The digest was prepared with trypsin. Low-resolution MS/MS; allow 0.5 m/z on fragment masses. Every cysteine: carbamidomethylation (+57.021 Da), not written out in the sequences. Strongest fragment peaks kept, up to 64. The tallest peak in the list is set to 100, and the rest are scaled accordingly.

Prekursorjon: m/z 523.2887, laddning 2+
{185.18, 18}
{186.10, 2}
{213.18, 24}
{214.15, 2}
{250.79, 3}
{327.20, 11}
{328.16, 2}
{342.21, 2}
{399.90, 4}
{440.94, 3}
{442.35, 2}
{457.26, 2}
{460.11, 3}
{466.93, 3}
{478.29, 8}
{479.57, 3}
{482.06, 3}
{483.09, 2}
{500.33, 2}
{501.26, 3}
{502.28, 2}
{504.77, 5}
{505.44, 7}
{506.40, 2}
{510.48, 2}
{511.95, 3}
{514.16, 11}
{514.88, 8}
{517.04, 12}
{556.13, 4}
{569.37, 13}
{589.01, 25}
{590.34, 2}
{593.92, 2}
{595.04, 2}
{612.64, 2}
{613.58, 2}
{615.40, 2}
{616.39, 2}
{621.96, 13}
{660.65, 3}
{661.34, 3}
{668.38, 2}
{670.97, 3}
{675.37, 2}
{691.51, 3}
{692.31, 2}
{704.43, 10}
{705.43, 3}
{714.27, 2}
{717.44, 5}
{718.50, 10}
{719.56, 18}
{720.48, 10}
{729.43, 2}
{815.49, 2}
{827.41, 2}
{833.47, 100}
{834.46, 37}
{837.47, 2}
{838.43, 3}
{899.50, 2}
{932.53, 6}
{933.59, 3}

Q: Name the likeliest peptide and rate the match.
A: IVEDSEILK
How sure: 99%

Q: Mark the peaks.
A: 185.18 [a2], 213.18 [b2], 342.21 [b3], 457.26 [b4], 466.93 [y8^2], 514.16 [parent-H2O^2], 704.43 [y6], 705.43 [y6 isotope], 833.47 [y7], 834.46 [y7 isotope], 899.50 [b8], 932.53 [y8], 933.59 [y8 isotope]

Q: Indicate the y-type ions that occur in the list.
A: y6, y7 and y8.

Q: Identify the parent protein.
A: Uncharacterized protein (CHLRE_09g392692v5, A8J073), residues 63 to 71.